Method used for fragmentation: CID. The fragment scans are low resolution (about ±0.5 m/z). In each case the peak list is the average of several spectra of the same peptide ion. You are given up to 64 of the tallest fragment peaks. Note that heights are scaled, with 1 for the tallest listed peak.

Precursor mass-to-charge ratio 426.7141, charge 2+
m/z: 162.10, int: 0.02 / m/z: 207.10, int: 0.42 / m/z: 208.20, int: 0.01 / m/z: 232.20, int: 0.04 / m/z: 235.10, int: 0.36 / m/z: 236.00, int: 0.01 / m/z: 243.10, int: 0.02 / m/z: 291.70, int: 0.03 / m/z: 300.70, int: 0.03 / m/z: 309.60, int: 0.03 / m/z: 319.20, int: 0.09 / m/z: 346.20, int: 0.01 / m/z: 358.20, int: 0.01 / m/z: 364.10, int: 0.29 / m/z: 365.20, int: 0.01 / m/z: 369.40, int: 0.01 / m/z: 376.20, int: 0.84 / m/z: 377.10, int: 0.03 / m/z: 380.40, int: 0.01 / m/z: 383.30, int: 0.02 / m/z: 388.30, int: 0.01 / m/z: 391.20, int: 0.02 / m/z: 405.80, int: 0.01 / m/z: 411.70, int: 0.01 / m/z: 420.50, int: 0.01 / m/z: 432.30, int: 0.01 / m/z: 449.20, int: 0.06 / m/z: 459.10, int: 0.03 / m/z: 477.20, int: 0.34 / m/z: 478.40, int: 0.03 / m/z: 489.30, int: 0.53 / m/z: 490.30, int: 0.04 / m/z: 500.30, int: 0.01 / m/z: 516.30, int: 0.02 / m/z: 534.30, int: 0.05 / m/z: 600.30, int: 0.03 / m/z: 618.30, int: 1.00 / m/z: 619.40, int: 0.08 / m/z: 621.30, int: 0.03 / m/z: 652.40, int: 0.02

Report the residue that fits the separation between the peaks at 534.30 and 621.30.
It works out to 87.00, which fits serine (S) (residue mass 87.03).

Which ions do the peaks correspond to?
{"a(2)": 207.10, "y(2)": 232.20, "b(2)": 235.10, "y(6)-H2O++": 300.70, "y(6)++": 309.60, "y(3)": 319.20, "b(3)": 364.10, "b(3) 13C": 365.20, "y(4)": 376.20, "y(4) 13C": 377.10, "a(4)": 449.20, "b(4)": 477.20, "b(4) 13C": 478.40, "y(5)": 489.30, "y(5) 13C": 490.30, "b(5)": 534.30, "y(6)-H2O": 600.30, "y(6)": 618.30, "y(6) 13C": 619.40, "b(6)": 621.30}

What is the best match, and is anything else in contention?
SFEIGSGR
Match probability: 99%

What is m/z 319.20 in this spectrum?
m/z 319.20 is identified as y(3), representing the last 3 residues (SGR), charge 1+.

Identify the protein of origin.
Chorismate synthase (SPCC1223.14, O74413), residues 270 to 277.

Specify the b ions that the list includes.
b2, b3, b4, b5 and b6.

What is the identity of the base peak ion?
What appears at m/z 618.30 is y(6), namely the last 6 residues (EIGSGR), charge 1+.